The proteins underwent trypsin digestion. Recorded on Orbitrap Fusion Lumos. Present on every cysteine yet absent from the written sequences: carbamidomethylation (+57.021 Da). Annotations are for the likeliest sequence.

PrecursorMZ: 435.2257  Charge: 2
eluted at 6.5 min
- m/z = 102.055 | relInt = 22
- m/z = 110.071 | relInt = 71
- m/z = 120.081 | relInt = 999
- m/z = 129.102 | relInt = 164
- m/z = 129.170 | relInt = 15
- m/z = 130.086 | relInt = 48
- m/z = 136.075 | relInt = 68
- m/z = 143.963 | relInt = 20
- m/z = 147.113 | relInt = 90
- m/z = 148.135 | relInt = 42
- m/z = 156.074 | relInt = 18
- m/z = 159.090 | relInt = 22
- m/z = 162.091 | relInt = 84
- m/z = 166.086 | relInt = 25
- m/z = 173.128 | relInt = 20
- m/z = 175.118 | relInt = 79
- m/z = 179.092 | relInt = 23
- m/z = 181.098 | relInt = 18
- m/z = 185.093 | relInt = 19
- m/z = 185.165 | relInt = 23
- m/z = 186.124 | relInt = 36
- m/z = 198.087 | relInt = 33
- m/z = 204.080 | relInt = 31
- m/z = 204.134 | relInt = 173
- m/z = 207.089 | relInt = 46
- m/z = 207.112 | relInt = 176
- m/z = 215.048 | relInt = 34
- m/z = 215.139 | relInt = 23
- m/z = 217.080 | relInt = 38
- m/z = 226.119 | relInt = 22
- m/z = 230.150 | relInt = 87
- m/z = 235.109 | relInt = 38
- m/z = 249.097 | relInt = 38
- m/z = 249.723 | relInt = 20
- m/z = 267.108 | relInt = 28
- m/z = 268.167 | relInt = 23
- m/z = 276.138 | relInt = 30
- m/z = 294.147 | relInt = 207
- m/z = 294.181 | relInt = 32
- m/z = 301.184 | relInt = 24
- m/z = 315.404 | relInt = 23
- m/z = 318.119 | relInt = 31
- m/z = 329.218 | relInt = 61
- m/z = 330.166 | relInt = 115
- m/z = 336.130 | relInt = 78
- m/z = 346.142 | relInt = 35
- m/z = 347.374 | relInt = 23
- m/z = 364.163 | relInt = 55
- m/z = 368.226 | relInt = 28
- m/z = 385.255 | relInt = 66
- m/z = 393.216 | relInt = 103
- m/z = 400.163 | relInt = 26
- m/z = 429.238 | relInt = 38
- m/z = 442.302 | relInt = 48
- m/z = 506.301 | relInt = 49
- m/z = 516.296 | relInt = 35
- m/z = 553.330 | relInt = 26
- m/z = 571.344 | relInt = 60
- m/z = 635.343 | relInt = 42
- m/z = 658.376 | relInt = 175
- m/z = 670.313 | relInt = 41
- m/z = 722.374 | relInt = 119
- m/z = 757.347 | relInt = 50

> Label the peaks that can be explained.
147.113 [y1 +K], 294.147 [y2 +M[Oxidation]], 393.216 [y3 +V], 506.301 [y4 +L], 635.343 [y5 +E], 722.374 [y6 +S], 235.109 [b2 +FS], 129.102 [y1-H2O], 130.086 [y1-NH3], 230.150 [y2-CH4SO], 276.138 [y2-H2O], 329.218 [y3-CH4SO], 442.302 [y4-CH4SO], 571.344 [y5-CH4SO], 658.376 [y6-CH4SO], 346.142 [b3-H2O], 207.112 [a2], 217.080 [internal SE], 330.166 [internal SEL], 102.055 [imm. E], 120.081 [imm. F]

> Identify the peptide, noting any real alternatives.
FSELVM[Oxidation]K 99%

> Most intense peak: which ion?
Identity of m/z 120.081: imm. F - the immonium ion of phenylalanine.

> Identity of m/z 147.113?
That peak, m/z 147.113, is y1: the last residue (K), charge 1+.

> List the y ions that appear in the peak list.
y1, y2, y3, y4, y5 and y6.

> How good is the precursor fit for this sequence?
Theoretical m/z 435.2255; mass error +0.5 ppm.